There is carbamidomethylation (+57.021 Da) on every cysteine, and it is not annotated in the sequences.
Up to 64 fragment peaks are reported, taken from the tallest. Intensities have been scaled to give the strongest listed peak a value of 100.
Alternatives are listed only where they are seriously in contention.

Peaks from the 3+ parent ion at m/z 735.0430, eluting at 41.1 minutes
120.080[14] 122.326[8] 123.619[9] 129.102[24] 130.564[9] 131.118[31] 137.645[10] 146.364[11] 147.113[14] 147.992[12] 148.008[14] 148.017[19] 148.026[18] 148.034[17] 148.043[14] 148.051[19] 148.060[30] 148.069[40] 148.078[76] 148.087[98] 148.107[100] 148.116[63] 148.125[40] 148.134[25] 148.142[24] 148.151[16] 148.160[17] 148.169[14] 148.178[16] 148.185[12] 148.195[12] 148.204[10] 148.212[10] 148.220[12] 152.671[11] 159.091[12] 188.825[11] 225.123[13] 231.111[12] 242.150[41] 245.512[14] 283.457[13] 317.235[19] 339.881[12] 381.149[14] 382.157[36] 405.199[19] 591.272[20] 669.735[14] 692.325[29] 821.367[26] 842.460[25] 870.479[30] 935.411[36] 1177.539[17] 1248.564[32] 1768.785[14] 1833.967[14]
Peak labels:
- 242.15: b2
- 935.41: y7
- 1248.56: y10
- 692.33: y5
- 821.37: y6
- 842.46: b7
- 129.10: y1-H2O
- 591.27: y4
- 405.20: y3
- 1177.54: y9
- 147.11: y1
- 225.12: b2-NH3
- 159.09: immonium W
Peptide: LQETEKIIAELNETWEEK, probability 99%
PTMs: none
Chemical formula: C97H155N23O35
Theoretical neutral mass: 2202.1056 Da
Protein match: Kinesin-like protein KIF1C (KIF1C, O43896)
Organism: Homo sapiens
Order not shown by the fragments: L1-Q2, E3-I7, E10-L11

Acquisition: Digest: trypsin. Instrument: Orbitrap Fusion.